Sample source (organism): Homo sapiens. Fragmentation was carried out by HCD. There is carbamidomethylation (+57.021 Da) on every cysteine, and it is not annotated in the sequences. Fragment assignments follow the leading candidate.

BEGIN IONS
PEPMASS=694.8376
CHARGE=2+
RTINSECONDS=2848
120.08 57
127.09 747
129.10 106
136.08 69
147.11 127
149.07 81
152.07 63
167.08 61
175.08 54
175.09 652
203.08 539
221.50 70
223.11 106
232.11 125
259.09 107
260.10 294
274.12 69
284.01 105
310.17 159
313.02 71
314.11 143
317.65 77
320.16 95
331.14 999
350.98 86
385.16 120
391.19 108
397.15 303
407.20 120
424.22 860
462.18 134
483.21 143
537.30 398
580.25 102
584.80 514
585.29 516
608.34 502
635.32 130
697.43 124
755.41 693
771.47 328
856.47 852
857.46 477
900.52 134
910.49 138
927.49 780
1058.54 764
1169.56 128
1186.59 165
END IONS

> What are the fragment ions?
120.08 -> immonium F; 129.10 -> y(1)-H2O; 136.08 -> immonium Y; 147.11 -> y(1); 175.09 -> a(2); 203.08 -> b(2); 232.11 -> int. MQ-CO; 260.10 -> int. MQ; 310.17 -> y(2); 314.11 -> b(3)-NH3; 320.16 -> int. ATF; 331.14 -> b(3); 407.20 -> y(3)-NH3; 424.22 -> y(3); 462.18 -> b(4); 537.30 -> y(4); 584.80 -> y(10)-H2O++; 585.29 -> y(10)-NH3++; 608.34 -> y(5); 755.41 -> y(6); 856.47 -> y(7); 927.49 -> y(8); 1058.54 -> y(9); 1169.56 -> y(10)-NH3; 1186.59 -> y(10)

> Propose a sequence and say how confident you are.
AMQMATFAINYK (confidence 99%)